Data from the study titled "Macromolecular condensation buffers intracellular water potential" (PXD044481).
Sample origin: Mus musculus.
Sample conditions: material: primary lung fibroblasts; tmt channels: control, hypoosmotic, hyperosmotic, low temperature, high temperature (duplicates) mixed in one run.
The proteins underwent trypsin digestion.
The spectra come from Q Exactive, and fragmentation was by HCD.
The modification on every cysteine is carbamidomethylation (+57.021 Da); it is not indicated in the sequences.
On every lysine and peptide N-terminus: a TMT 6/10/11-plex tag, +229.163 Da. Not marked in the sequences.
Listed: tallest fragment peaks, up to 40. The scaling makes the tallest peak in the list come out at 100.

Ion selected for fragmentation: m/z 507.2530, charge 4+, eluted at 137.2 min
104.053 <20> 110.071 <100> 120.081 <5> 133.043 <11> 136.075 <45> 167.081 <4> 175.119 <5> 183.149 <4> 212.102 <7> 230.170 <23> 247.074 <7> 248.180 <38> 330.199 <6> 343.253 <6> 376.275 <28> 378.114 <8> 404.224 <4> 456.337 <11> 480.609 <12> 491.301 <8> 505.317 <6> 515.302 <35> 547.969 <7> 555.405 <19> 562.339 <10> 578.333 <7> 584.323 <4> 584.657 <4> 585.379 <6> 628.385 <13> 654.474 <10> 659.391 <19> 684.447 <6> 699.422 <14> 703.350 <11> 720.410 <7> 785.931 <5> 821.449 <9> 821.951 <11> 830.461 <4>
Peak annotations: b3 (515.302), y1 (376.275), tag ion (230.170), imm M (104.053), y4 (659.391), b5 (699.422), b4 (628.385), imm C(cam) (133.043), y3 (562.339), int(MMD) (378.114), y2 (505.317), y4(2+) (330.199), b6 (830.461)
Peptide candidates: {"GLDIAMMDMCPGEK": 0.99}
Modified residues: only the fixed ones
Molecular formula: C79[13C]8H146N18[15N]2O26S4
Calculated monoisotopic mass: 2024.9809 Da
Mass error: +1.0 ppm
Explained intensity: 35%
Bond coverage: 8 of 13
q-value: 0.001
Protein match: Peptidyl-prolyl cis-trans isomerase FKBP7 (Fkbp7, O54998)
Position in protein: 91-104
Taxon: Mus musculus
Observed mass: 2024.983 Da